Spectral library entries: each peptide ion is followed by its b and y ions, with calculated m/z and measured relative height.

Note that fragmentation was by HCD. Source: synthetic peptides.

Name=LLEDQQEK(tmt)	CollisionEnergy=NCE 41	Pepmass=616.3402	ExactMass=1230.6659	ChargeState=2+
ProductMz  Abundance  annotation
227.175    45         b2
376.276    100        y1
505.318    96         y2
633.377    52         y3
761.435    23         y4
876.462    28         y5
1005.505   27         y6

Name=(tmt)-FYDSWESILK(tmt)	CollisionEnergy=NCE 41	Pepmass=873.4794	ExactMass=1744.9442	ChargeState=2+
ProductMz  Abundance  annotation
376.276    65         y1
377.239    59         b1
489.360    47         y2
540.302    21         b2
602.444    12         y3
655.329    100        b3
689.476    25         y4
742.361    37         b4
818.518    11         y5
928.440    16         b5
1004.598   4          y6
1057.483   26         b6
1091.630   8          y7
1144.515   21         b7
1206.657   3          y8
1257.599   4          b8
1369.720   3          y9
1370.683   3          b9

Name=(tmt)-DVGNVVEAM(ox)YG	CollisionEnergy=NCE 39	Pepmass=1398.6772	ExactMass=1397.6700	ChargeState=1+
ProductMz  Abundance  annotation
239.103    1          y2
345.197    56         b1
444.266    20         b2
501.287    21         b3
615.330    100        b4
714.398    46         b5
813.467    22         b6
942.509    21         b7
1013.547   8          b8

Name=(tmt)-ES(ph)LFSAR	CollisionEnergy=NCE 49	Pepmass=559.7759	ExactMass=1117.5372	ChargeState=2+
ProductMz  Abundance  annotation
175.119    100        y1
246.156    14         y2
333.188    14         y3
359.213    43         b1
480.257    11         y4
526.211    3          b2
593.341    7          y5

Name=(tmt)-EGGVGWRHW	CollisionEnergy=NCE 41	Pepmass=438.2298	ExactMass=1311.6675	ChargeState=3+
ProductMz  Abundance  annotation
205.097    5          y1
342.156    14         y2
359.213    25         b1
416.234    48         b2
473.256    100        b3
486.267    8          b7(2+)
498.257    10         y3
572.324    13         b4
629.346    19         b5
684.336    6          y4
741.358    21         y5
815.425    5          b6
954.469    3          y8

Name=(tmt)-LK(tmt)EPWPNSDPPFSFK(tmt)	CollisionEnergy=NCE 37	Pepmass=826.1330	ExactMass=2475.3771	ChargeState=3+
ProductMz  Abundance  annotation
343.254    6          b1
350.760    5          b2(2+)
376.276    20         y1
415.281    29         b3(2+)
427.752    12         y5(2+)
463.807    18         b4(2+)
476.279    60         y6(2+)
523.344    18         y2
556.847    50         b5(2+)
605.373    3          b6(2+)
610.376    33         y3
662.395    16         b7(2+)
682.856    2          y10(2+)
700.512    12         b2
705.911    5          b8(2+)
757.445    20         y4
763.424    67         b9(2+)
811.951    3          b10(2+)
829.555    26         b3
854.497    46         y5
926.608    7          b4
951.550    100        y6
1066.577   3          y7
1067.572   2          y14(2+)
1112.687   17         b5
1153.609   3          y8
1267.652   1          y9
1323.782   2          b7
1364.705   6          y10
1525.842   11         b9

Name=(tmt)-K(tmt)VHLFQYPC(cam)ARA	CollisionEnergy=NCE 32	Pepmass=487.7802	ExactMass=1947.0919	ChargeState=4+
ProductMz  Abundance  annotation
246.156    2          y2
275.190    6          b3(3+)
287.642    21         y5(2+)
294.218    2          b1(2+)
312.885    7          b4(3+)
317.193    5          y3
343.752    9          b2(2+)
361.908    7          b5(3+)
369.174    2          y6(2+)
404.594    17         b6(3+)
412.281    100        b3(2+)
458.948    2          b7(3+)
468.823    72         b4(2+)
477.224    17         y4
491.299    7          b8(3+)
542.358    61         b5(2+)
574.277    91         y5
587.428    1          b1
606.387    44         b6(2+)
686.497    1          b2
687.919    3          b7(2+)
736.445    2          b8(2+)
737.340    16         y6
823.555    1          b3
865.398    6          y7
1012.467   1          y8

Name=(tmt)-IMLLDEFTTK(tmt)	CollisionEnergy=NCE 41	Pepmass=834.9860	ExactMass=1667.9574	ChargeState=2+
ProductMz  Abundance  annotation
343.254    100        b1
376.276    41         y1
474.295    100        b2
477.323    29         y2
578.371    24         y3
587.379    50         b3
700.463    15         b4
725.440    15         y4
815.490    41         b5
854.482    15         y5
944.532    16         b6
969.509    10         y6
1082.593   7          y7
1091.601   5          b7
1192.649   2          b8
1195.677   4          y8
1326.718   4          y9